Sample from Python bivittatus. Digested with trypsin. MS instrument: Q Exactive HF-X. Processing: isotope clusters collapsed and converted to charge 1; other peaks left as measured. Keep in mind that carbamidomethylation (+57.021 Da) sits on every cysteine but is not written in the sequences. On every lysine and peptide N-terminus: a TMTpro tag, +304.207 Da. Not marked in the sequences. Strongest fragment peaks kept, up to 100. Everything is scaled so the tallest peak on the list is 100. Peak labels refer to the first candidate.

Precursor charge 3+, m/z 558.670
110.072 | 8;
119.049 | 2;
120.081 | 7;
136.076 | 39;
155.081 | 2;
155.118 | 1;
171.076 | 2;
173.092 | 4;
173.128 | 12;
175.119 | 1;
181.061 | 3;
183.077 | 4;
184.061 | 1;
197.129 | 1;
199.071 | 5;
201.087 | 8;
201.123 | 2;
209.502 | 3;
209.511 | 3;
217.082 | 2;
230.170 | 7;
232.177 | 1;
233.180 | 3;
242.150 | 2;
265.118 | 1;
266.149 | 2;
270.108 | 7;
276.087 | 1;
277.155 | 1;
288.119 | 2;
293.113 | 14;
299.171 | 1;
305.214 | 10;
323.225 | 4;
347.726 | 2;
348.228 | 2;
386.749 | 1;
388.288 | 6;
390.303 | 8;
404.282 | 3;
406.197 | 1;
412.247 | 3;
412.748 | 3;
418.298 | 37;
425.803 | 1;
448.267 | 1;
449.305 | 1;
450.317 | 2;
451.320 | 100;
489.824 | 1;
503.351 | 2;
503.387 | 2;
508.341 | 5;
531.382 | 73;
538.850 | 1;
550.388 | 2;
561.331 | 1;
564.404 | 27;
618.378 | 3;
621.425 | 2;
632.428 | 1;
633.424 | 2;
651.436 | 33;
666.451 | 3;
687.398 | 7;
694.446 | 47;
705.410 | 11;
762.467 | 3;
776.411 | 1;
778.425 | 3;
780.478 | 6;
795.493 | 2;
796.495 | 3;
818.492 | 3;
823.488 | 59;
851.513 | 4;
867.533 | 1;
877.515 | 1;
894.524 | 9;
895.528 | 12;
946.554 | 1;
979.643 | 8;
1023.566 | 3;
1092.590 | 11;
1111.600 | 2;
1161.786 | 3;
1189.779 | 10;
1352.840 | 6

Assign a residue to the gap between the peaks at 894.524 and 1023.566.
A gap of 129.042 fits glutamate (E), residue mass 129.043.

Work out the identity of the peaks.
[(451.32, "y1"), (531.38, "b2"), (823.49, "b4"), (694.45, "b3"), (136.08, "immonium Y"), (418.30, "b1"), (651.44, "y3"), (564.40, "y2"), (293.11, "int(YE)"), (173.13, "int(SL-CO)"), (1092.59, "b7-H2O"), (305.21, "whole tag"), (894.52, "b5"), (390.30, "a1"), (201.09, "int(EA)"), (270.11, "int(AES-H2O)"), (780.48, "y4"), (199.07, "int(ES-H2O)"), (173.09, "int(EA-CO)"), (851.51, "y5"), (183.08, "int(EA-H2O)"), (1023.57, "b6"), (762.47, "y4-H2O"), (666.45, "a3"), (633.42, "y3-H2O"), (795.49, "a4"), (503.39, "a2"), (201.12, "int(SL)"), (288.12, "int(AES)"), (217.08, "int(ES)"), (265.12, "int(YE-CO)"), (406.20, "int(IYE)"), (277.16, "int(IY)")]

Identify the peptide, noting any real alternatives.
IIYEAESLK - 99%

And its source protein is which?
Protein phosphatase 1 regulatory subunit (PPP1R12B, A0A9F5N2M2), residues 331 to 339.

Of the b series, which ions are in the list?
b1, b2, b3, b4, b5 and b6.

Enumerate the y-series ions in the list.
y1, y2, y3, y4 and y5.

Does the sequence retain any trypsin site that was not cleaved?
No.